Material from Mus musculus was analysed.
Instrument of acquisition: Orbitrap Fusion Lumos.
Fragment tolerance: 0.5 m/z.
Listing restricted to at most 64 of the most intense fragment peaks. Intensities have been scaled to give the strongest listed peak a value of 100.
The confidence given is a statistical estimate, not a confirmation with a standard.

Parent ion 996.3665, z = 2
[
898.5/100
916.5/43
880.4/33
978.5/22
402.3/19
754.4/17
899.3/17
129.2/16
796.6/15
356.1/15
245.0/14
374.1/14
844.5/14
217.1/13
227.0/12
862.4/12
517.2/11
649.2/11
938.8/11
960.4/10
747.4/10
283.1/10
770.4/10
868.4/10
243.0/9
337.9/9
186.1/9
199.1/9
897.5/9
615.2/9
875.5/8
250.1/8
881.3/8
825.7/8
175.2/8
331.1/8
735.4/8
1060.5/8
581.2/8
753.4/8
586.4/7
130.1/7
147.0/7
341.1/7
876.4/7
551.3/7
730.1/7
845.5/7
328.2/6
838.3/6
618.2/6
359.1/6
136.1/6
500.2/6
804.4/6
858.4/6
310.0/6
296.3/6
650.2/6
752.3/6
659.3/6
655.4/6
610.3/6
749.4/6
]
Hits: {"EDEEDTDGKKDDDAS[Phospho]DK": "99%"}
Formula: C73H115N20O43P | Mass error: +1.0 ppm | Backbone bonds with an ion: 8 of 16 | From protein: 17S U2 SnRNP complex component HTATSF1 (Htatsf1, Q8BGC0) | Protein's organism: Mus musculus | Residues whose order the peaks leave open: E1-D2, E4-D5, T6-G8, K9-D11, A14-D16
Identified fragments:
[
898.5/100 ?
916.5/43 ?
880.4/33 ?
978.5/22 ?
402.3/19 y4-H3PO4
754.4/17 ?
899.3/17 ?
129.2/16 y1-H2O
796.6/15 ?
356.1/15 b3-H2O
245.0/14 b2
374.1/14 b3
844.5/14 ?
217.1/13 a2
227.0/12 b2-H2O
862.4/12 ?
517.2/11 y5-H3PO4
649.2/11 ?
938.8/11 ?
960.4/10 ?
747.4/10 y7-H3PO4
283.1/10 ?
770.4/10 ?
868.4/10 ?
243.0/9 ?
337.9/9 ?
186.1/9 ?
199.1/9 ?
897.5/9 ?
615.2/9 y5
875.5/8 y8-H3PO4
250.1/8 ?
881.3/8 ?
825.7/8 ?
175.2/8 ?
331.1/8 y3-H3PO4
735.4/8 ?
1060.5/8 y10-H3PO4
581.2/8 ?
753.4/8 ?
586.4/7 ?
130.1/7 ?
147.0/7 y1
341.1/7 ?
876.4/7 ?
551.3/7 y9²⁺
730.1/7 y6
845.5/7 ?
328.2/6 ?
838.3/6 ?
618.2/6 b5
359.1/6 ?
136.1/6 ?
500.2/6 y4
804.4/6 ?
858.4/6 ?
310.0/6 ?
296.3/6 ?
650.2/6 ?
752.3/6 ?
659.3/6 ?
655.4/6 ?
610.3/6 ?
749.4/6 ?
]